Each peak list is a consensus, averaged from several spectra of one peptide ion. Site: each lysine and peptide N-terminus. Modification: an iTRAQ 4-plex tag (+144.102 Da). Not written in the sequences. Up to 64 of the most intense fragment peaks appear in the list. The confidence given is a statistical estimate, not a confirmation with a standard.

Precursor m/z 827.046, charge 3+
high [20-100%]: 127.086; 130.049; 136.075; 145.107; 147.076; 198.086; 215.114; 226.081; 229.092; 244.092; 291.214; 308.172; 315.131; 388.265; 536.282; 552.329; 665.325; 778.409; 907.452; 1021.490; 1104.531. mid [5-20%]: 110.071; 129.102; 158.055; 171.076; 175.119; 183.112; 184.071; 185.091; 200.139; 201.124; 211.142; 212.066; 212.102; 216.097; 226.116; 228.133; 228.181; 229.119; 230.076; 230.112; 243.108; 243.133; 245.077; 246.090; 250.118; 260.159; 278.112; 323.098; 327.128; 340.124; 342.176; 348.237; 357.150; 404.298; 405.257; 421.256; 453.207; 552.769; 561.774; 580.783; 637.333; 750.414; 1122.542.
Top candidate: YLDELENTMMNYTTQNNLQ, probability 99%
Mods: only the fixed ones; Calculated mass: 2478.1165 Da; Residues whose order the peaks leave open: M9-N17
Peaks accounted for: y1 +Q = 147.076 | y2 +L = 260.159 | b1 +Y = 308.172 | b2 +L = 421.256 | b3 +D = 536.282 | b4 +E = 665.325 | b5 +L = 778.409 | b6 +E = 907.452 | b7 +N = 1021.490 | b8 +T = 1122.542 | y1-NH3 = 130.049 | y2-NH3 = 243.133 | b8-H2O = 1104.531 | a4 = 637.333 | a5 = 750.414 | internal-NT-H2O = 198.086 | internal-NL-CO = 200.139 | internal-LD-CO = 201.124 | internal-TQ-H2O = 212.102 | internal-QN-CO = 215.114 | internal-NT = 216.097 | internal-EN-H2O = 226.081 | internal-NL = 228.133 | internal-NN = 229.092 | internal-LD = 229.119 | internal-TQ = 230.112 | internal-QN = 243.108 | internal-EN = 244.092 | internal-DE = 245.077 | internal-MN = 246.090 | internal-NY-CO = 250.118 | internal-NY = 278.112 | internal-NNL = 342.176 | internal-QNN = 357.150 | imm. Y = 136.075 | cleaved tag = 145.107

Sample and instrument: The sample comes from Plasmodium falciparum. Acquired with HCD fragmentation.